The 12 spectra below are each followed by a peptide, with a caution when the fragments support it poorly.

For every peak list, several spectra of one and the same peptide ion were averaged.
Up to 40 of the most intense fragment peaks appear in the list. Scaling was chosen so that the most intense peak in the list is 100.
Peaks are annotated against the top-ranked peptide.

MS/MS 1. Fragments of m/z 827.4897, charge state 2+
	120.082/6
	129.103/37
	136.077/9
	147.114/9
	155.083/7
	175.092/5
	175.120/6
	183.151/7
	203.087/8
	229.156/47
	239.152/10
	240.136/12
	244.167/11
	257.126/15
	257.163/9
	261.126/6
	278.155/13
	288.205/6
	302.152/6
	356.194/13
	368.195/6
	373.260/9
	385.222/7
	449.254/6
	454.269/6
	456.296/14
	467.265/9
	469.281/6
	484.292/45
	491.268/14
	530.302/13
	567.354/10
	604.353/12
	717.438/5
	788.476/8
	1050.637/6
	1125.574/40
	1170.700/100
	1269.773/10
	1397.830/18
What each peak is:
1170.700 y12
484.292 b5
129.103 y1-H2O
1397.830 y15
257.126 int(QGA)
456.296 a5
491.268 y5
356.194 int(QGAV)
278.155 y2
240.136 b2-NH3
604.353 y6
239.152 b2-H2O
567.354 int(PATIAI)
1269.773 y13
147.114 y1
467.265 b5-NH3
257.163 b2
788.476 y8
385.222 b4
454.269 int(PATIA)
261.126 y2-NH3
1050.637 b11
469.281 b10^2
368.195 b4-NH3
717.438 y7
Peptide candidates:
#1 KQGAVPATIAIIGGVMK	secure
Modifications: none
Elemental formula: C74H132N20O20S

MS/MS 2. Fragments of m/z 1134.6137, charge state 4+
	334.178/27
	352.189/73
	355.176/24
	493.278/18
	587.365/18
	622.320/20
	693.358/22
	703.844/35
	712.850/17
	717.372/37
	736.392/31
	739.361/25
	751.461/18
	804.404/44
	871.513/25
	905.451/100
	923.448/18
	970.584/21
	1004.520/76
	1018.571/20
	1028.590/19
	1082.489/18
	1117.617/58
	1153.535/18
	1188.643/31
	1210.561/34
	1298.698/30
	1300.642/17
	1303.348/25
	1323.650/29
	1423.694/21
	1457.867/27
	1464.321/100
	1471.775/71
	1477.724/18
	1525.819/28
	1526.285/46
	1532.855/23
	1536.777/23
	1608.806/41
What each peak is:
905.451 y9
1464.321 y29^2
1004.520 y10
1471.775 y14
804.404 y8
1608.806 b15
717.372 y7
703.844 b13-H2O^2
1210.561 b11
736.392 y14^2
1188.643 y12
1323.650 b12
739.361 b14-H2O^2
355.176 int(PWA)
693.358 b6
622.320 b5
1153.535 b10
1477.724 b14-H2O
493.278 b4
923.448 b8
712.850 b13^2
Peptide candidates:
#1 LEHIEATETEGITALPGAIALLSHLNKAGIPWAIVTSGSMPVAR	probable
Modifications: none
Elemental formula: C203H332N54O61S

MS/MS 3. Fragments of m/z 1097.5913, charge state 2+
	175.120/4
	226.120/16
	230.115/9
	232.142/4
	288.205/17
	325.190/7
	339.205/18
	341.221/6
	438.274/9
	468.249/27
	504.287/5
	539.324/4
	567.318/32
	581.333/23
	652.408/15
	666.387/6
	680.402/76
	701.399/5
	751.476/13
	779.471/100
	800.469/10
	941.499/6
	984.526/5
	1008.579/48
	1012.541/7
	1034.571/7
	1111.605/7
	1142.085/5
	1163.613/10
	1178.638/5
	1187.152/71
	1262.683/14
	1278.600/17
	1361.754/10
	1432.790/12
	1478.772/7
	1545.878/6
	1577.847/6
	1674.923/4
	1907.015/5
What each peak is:
680.402 b11-H2O^2
288.205 y2
1478.772 y12
1577.847 y13
341.221 b3
984.526 y16^2
504.287 b4
1907.015 b16
175.120 y1
Peptide candidates:
#1 LINYLVEEFKKDQ(+0.98)GIDLR	uncertain
#2 LIN(+0.98)YLVEEFKKDQGIDLR	outside chance
Same sequence; the site is what is uncertain.

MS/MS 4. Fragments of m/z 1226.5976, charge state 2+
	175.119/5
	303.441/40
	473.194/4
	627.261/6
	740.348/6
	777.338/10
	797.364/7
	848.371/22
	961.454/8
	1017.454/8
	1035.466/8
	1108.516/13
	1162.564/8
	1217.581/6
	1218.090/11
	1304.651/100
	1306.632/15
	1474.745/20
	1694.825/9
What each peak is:
1304.651 y11
848.371 y7
1474.745 y13
1108.516 y9
1218.090 precursor-NH3^2
777.338 y6
1694.825 y15
1017.454 b10-H2O
1035.466 b10
961.454 y8
797.364 b8-H2O
1217.581 precursor-H2O^2
740.348 b7-H2O
175.119 y1
Peptide candidates:
#1 LDEIDATGYGIPVFIATENEER	probable
Modifications: none
Elemental formula: C108H166N26O39

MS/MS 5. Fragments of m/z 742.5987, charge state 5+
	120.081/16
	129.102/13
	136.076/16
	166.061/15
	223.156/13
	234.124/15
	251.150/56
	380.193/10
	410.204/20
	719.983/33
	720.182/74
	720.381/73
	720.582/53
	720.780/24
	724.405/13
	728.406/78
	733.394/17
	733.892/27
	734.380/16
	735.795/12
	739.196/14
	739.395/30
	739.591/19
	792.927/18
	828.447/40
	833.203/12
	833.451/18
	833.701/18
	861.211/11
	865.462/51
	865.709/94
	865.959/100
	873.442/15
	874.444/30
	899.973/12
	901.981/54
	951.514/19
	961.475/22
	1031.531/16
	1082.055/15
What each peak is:
728.406 y13^2
720.182 y31^5 M+1
720.381 y31^5 M+2
251.150 b2
901.981 y16^2
720.582 y31^5 M+3
828.447 y15^2
719.983 y31^5
739.395 precursor-NH3^5 M+1
739.591 precursor-NH3^5 M+2
951.514 y17^2
792.927 y14^2
733.394 b6-NH3
1031.531 y18^2
120.081 imm. F
1082.055 y19^2
739.196 precursor-NH3^5
223.156 a2
380.193 b3
Peptide candidates:
#1 LHEIRTQLVEQKATC(+57.02)VFAEPQFRPAVVESVAR	probable
Modifications: carbamidomethylation on C15
Elemental formula: C164H266N48O48S

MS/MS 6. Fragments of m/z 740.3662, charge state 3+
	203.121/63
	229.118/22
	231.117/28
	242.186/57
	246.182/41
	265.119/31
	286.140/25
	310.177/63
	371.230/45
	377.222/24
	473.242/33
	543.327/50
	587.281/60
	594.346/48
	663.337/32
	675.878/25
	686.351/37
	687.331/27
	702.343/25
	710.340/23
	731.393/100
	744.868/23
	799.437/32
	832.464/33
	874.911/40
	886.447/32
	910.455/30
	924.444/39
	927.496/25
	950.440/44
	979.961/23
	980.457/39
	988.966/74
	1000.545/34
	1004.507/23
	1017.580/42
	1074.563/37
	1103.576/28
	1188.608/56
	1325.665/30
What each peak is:
310.177 y2
587.281 y4
242.186 b2
371.230 b3
980.457 y15-H2O^2
686.351 y5
1074.563 y8
473.242 y3
799.437 y6
927.496 y7
Peptide candidates:
#1 LKEVMEYHN(+0.98)FQLVNYYK	secure
Modifications: deamidation on N9
Elemental formula: C104H151N23O29S

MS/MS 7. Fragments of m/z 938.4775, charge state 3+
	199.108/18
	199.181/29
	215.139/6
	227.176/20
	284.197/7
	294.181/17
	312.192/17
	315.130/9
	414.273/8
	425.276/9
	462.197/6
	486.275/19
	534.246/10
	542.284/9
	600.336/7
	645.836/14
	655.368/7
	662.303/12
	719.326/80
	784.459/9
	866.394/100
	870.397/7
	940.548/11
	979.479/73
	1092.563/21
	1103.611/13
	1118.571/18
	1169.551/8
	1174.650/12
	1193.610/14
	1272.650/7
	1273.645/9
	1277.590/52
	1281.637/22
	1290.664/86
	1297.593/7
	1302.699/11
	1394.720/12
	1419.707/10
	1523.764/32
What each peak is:
866.394 y7
1290.664 y11
719.326 y6
979.479 y8
1523.764 b13
199.181 a2
1281.637 b11
1092.563 y9
227.176 b2
1118.571 b10
199.108 int(PT)
312.192 int(PTI)
294.181 int(PTI-H2O)
645.836 y11^2
1193.610 y10
1394.720 b12
662.303 y5
1419.707 y12
534.246 y4
542.284 b5
1273.645 y11-NH3
425.276 int(PTIL)
655.368 b6
1272.650 y11-H2O
215.139 int(TI)
Peptide candidates:
#1 LLEGELKDGYYLEPTILFGQNNMR	secure
Modifications: none
Elemental formula: C127H197N31O39S

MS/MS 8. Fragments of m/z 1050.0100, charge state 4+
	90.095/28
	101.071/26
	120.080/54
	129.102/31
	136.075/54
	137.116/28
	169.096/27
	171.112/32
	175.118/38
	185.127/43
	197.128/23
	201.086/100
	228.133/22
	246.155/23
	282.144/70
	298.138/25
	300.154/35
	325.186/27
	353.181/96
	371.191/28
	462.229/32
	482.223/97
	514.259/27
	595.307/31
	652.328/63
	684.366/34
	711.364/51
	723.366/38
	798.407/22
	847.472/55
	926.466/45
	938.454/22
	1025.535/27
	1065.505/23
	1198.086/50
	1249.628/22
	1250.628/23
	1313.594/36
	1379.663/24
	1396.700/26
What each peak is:
353.181 b4-H2O
847.472 b17^2
120.080 imm. F
136.075 imm. Y
185.127 b2
175.118 y1
1313.594 y11
300.154 int(ADL)
462.229 y4
371.191 b4
938.454 y8
Peptide candidates:
#1 LAADVTGVPTLLVARTDADAADLITSDCDPYDSEFITGER	uncertain

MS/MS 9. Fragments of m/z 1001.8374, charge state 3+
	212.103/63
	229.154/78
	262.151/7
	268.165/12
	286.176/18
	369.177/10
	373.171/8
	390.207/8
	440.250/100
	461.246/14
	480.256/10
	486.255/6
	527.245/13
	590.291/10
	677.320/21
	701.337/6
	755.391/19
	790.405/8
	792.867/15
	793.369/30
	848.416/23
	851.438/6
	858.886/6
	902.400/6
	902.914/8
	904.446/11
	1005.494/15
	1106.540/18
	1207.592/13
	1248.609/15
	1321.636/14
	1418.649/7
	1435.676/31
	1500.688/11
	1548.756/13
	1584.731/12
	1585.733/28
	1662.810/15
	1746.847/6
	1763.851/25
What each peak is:
1435.676 y13
1763.851 y16
677.320 y6
1106.540 y10
1005.494 y9
1662.810 y15
461.246 y4
1321.636 y12
1548.756 y14
1207.592 y11
904.446 y8
590.291 y5
373.171 int(DSAV)
390.207 y3
790.405 y7
262.151 y2
1418.649 y13-NH3
Peptide candidates:
#1 LGAIQN(+0.98)R(+0.98)LDSAVTNLNNTTTNLSEAQSR	probable
#2 LGAIQN(+0.98)RLDSAVTN(+0.98)LNNTTTNLSEAQSR	outside chance
Same sequence; the site is what is uncertain.
Modifications: deamidation on N6 and citrullination on R7
Elemental formula: C122H207N39O49

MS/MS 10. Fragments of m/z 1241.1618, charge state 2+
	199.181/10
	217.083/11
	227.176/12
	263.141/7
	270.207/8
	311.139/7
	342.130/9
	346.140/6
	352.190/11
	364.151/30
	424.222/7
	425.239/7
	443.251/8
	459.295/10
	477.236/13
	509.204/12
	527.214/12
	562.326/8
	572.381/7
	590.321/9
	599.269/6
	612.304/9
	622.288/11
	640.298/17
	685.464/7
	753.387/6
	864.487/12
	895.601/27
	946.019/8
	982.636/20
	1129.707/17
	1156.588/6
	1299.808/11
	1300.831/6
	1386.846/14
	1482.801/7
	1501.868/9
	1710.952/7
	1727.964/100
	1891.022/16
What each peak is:
227.176 b2
199.181 a2
590.321 b5
562.326 a5
443.251 b4
425.239 b4-H2O
1710.952 y16-H2O
753.387 b6
Peptide candidates:
#1 LISEFYPEDSGLFSPLLLN(+0.98)VVK	uncertain

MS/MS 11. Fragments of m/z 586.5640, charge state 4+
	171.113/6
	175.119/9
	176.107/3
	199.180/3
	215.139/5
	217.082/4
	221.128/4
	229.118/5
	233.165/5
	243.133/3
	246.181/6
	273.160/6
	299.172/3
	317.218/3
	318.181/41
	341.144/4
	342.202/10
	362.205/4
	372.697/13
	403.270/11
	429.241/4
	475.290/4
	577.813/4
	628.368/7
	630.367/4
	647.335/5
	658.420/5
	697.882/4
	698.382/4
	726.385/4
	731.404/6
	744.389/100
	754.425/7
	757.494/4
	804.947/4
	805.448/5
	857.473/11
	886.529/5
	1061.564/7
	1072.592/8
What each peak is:
744.389 y7
318.181 int(FGI)
372.697 y7^2
857.473 y8
1061.564 y10
171.113 int(GI)
246.181 y2
726.385 y7-H2O
429.241 y8^2
341.144 int(PDQ)
299.172 int(LQG)
Peptide candidates:
#1 LKEYNAAPPLQGFGISAPDQVK	uncertain

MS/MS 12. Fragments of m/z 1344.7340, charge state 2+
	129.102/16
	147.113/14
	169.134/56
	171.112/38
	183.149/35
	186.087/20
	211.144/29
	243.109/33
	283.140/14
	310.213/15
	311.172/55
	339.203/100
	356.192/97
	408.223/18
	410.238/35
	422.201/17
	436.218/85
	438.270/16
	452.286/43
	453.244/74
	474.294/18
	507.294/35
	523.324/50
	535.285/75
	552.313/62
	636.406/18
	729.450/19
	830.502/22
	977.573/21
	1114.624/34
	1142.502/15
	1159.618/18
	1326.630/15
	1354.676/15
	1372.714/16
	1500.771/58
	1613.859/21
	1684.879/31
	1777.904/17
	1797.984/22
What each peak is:
356.192 b4
436.218 b5-NH3
535.285 b6-NH3
453.244 b5
552.313 b6
1500.771 y14
311.172 int(NPV)
171.112 b2
183.149 int(PL-CO)
1114.624 y10
243.109 int(GAN)
1684.879 y16
211.144 int(PL)
1797.984 y17
830.502 y8
1613.859 y15
977.573 y9
186.087 int(AN)
729.450 y7
474.294 y4
408.223 int(NPVP)
129.102 y1-H2O
1372.714 y12
310.213 int(VPL)
1354.676 y12-H2O
283.140 int(ANP)
147.113 y1
Peptide candidates:
#1 LGANPVPLQ(+0.98)LAIGAEEHFTGVVDLVK	uncertain
#2 LGAN(+0.98)PVPLQLAIGAEEHFTGVVDLVK	uncertain
Same sequence; the site is what is uncertain.

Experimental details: The sample was taken from Escherichia coli. Tandem mass spectra were obtained by HCD.